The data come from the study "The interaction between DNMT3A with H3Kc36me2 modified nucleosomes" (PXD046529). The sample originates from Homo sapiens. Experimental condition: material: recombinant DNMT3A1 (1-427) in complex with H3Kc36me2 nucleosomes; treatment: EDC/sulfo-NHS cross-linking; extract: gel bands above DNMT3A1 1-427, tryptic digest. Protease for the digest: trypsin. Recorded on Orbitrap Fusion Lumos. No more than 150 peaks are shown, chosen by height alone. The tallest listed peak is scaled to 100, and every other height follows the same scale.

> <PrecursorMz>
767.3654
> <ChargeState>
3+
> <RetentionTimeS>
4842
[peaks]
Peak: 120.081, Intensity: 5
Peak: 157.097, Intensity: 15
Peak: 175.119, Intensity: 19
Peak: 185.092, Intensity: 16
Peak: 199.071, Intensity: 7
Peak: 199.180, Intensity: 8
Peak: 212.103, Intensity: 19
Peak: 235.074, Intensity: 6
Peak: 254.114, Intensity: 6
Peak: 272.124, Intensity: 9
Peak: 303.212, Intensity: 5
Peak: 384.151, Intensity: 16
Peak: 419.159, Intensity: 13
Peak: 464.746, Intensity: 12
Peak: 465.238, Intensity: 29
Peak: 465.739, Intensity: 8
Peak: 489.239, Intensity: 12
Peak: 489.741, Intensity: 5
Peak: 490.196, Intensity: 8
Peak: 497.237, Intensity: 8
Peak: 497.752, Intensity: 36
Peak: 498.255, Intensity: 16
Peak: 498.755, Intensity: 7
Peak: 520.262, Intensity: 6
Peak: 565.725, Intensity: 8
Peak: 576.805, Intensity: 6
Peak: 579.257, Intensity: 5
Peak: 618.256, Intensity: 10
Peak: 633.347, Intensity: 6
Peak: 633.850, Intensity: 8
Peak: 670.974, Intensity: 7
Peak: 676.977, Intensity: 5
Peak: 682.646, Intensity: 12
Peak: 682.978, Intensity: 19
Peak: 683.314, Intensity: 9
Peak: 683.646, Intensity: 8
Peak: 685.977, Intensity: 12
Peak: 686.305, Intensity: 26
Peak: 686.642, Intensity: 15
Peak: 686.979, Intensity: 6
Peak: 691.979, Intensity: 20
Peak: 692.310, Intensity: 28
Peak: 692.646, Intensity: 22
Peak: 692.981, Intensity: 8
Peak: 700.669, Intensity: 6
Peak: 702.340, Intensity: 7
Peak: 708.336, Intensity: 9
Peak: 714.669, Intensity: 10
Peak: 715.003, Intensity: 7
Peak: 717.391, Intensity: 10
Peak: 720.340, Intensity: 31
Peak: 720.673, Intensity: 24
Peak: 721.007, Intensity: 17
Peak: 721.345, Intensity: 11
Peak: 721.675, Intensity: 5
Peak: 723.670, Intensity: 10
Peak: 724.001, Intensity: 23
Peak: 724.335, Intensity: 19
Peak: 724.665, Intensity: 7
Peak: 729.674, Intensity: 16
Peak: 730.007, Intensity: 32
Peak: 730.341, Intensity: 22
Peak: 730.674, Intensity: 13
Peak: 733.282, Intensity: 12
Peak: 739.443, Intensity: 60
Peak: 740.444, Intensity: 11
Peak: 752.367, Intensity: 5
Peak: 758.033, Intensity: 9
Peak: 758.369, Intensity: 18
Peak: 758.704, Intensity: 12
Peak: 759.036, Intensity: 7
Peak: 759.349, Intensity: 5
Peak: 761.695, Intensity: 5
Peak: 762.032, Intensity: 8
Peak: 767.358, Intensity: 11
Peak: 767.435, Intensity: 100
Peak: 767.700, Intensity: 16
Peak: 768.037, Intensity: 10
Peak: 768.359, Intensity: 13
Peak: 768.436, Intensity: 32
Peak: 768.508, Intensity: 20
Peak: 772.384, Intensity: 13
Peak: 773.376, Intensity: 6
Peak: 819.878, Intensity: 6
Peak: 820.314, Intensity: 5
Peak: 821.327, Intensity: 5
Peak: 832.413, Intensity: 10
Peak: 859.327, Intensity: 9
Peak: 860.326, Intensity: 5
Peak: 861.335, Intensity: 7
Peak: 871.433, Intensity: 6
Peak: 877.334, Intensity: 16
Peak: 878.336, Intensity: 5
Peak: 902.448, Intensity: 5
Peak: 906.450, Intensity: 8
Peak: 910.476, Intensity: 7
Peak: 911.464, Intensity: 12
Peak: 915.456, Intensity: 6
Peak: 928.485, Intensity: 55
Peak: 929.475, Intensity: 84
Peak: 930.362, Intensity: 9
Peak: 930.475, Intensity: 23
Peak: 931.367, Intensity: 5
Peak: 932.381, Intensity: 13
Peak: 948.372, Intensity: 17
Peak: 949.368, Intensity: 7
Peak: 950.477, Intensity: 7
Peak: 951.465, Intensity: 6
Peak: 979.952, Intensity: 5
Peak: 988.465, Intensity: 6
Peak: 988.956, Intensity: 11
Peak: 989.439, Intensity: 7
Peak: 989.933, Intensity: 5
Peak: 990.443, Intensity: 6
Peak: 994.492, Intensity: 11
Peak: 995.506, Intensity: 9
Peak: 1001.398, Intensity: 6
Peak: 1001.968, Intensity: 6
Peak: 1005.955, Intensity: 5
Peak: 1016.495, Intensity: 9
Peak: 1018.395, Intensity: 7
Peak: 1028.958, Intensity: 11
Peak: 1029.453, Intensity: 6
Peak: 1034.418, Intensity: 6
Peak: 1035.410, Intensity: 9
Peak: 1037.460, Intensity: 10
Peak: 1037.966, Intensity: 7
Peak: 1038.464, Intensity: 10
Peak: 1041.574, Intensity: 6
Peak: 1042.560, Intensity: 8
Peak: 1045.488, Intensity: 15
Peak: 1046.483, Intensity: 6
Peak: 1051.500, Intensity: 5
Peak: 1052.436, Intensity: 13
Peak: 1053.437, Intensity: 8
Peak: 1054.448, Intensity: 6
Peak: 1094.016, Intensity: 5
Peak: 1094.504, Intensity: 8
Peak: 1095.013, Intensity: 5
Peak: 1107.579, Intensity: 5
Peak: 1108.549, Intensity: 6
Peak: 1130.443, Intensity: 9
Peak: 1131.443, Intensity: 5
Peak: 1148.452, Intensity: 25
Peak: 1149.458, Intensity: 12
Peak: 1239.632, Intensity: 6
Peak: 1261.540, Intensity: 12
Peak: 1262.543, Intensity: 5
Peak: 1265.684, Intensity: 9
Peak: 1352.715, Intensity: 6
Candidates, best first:
- SPSM(+15.99)AQDSGASE(-18.01)LLPNGDLEKR (prob. 85%)
Formula: C94H154N28O37S; Monoisotopic mass: 2299.0750 Da; Explained intensity: 20%; Backbone bonds with an ion: 15 of 21; Order not fixed by the main ion series: S1-P2, E12-L13, P15-N16, G17-E20
Peak annotations: 175.119 (y1); 303.212 (y2); 717.391 (y6); 928.485 (y8); 464.746 (y8^2); 1041.574 (y9); 1265.684 (y11); 633.347 (y11^2); 1352.715 (y12); 185.092 (b2); 272.124 (b3); 419.159 (b4); 490.196 (b5); 618.256 (b6); 733.282 (b7); 820.314 (b8); 877.334 (b9); 948.372 (b10); 1035.410 (b11); 910.476 (y8-H2O); 911.464 (y8-NH3); 254.114 (b3-H2O); 859.327 (b9-H2O); 930.362 (b10-H2O); 157.097 (a2); 761.695 (prec-NH3^3); 384.151 (int(PNGD)); 497.237 (int(PNGDL)); 633.850 (y11^2 isotope); 762.032 (prec-NH3^3 isotope); 860.326 (b9-H2O isotope); 878.336 (b9 isotope); 931.367 (b10-H2O isotope); 949.368 (b10 isotope)